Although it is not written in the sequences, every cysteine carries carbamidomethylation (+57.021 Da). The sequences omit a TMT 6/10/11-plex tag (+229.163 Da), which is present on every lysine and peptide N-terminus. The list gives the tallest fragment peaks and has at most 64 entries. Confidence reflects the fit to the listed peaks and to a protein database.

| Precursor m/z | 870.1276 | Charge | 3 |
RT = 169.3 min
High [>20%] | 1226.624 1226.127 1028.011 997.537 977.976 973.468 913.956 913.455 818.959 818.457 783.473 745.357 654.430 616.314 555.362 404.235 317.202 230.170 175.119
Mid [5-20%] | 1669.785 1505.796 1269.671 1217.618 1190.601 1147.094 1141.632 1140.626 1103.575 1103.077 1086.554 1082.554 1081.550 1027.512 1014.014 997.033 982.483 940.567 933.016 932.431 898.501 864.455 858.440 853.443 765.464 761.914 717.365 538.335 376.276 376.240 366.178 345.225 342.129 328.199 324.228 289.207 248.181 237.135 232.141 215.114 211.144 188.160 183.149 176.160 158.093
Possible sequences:
1) SSPDEIDLPRELEDEVPILGR (99%)
Precursor mass error: +0.6 ppm; Bonds covered: 16 of 20; Species: Homo sapiens; Specificity: one end was not made by the enzyme; Residues whose order the peaks leave open: P3-D4, P9-R10, L12-E13, P17-I18
Peaks accounted for:
* 158.093 = y1-NH3
* 175.119 = y1
* 183.149 = int. LP-CO
* 211.144 = int. LP
* 215.114 = y2-NH3
* 230.170 = whole tag
* 232.141 = y2
* 289.207 = a1
* 317.202 = b1
* 324.228 = int. PIL
* 328.199 = y3-NH3
* 342.129 = int. PDE
* 345.225 = y3
* 376.240 = a2
* 404.235 = b2
* 538.335 = y5-NH3
* 555.362 = y5
* 616.314 = b4
* 654.430 = y6
* 717.365 = a5
* 745.357 = b5
* 761.914 = y13^2
* 765.464 = y7-H2O
* 783.473 = y7
* 818.457 = y14^2
* 818.959 = y14^2 iso1
* 858.440 = b6
* 864.455 = precursor-NH3^3
* 898.501 = y8
* 913.455 = b14^2
* 913.956 = b14^2 iso1
* 973.468 = b7
* 977.976 = b15^2
* 997.033 = y17^2
* 997.537 = y17^2 iso1
* 1027.512 = b16^2
* 1028.011 = b16^2 iso1
* 1086.554 = b8
* 1103.077 = y19^2
* 1103.575 = y19^2 iso1
* 1140.626 = y10
* 1141.632 = y10 iso1
* 1269.671 = y11
* 1505.796 = y13-NH3

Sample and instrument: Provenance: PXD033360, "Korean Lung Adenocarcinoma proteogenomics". Sample origin: Homo sapiens. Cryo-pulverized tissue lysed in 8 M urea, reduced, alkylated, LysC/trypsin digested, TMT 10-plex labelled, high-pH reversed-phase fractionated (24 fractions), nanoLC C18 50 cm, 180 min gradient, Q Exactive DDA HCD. Conditions of this sample: material: lung tissue; clinical group: never-smoker lung adenocarcinoma without EGFR or ALK alteration; extract: tryptic peptides, high-pH reversed-phase fraction, global proteome; fraction: 13. Digestion: trypsin. Mass spectrometer: Q Exactive. Fragmentation method: HCD.